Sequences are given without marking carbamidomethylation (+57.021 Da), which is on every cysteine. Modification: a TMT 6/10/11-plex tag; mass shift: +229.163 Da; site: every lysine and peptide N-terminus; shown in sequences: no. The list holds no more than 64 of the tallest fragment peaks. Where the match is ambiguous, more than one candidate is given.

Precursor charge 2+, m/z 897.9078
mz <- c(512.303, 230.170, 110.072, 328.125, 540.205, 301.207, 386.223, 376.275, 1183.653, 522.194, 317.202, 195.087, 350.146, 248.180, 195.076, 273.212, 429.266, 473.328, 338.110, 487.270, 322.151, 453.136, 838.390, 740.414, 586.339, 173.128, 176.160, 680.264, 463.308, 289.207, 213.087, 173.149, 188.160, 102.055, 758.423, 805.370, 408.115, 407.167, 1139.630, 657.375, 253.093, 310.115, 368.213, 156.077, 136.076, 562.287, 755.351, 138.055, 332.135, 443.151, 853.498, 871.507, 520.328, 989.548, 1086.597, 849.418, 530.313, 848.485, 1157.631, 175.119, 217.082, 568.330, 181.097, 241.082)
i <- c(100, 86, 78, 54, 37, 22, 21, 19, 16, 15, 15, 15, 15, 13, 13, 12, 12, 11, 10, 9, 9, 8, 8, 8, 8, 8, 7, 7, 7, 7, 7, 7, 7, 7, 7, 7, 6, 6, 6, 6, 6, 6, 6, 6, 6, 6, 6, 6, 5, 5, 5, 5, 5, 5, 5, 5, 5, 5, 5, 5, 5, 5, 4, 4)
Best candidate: SS(ph)TVATLQGTPDHGD
Confidence: 80%
Alternative assignments: SST(ph)VATLQGTPDHGD (20%)
The fragments leave the site open.
Taxon: Homo sapiens
Identified fragments (top candidate): Imm-H (110.07) | cleaved tag (230.17) | a1 (289.21) | y3-H2O (310.12) | b1 (317.20) | y3 (328.13) | internal PDH (350.15) | b2-H3PO4 (386.22) | internal PDHG (407.17) | y4 (443.15) | b3-H3PO4 (487.27) | y5-H2O (522.19) | y5 (540.21) | b4-H3PO4 (586.34) | b5-H3PO4 (657.38) | y7-H2O (680.26) | b5 (755.35) | b6-H3PO4 (758.42) | b6-H2O (838.39) | b7-H3PO4 (871.51) | b10-H3PO4 (1157.63)

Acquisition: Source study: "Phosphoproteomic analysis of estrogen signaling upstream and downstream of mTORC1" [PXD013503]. This sample is of Homo sapiens origin. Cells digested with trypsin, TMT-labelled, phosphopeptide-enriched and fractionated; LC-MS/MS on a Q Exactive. Which instrument? Q Exactive.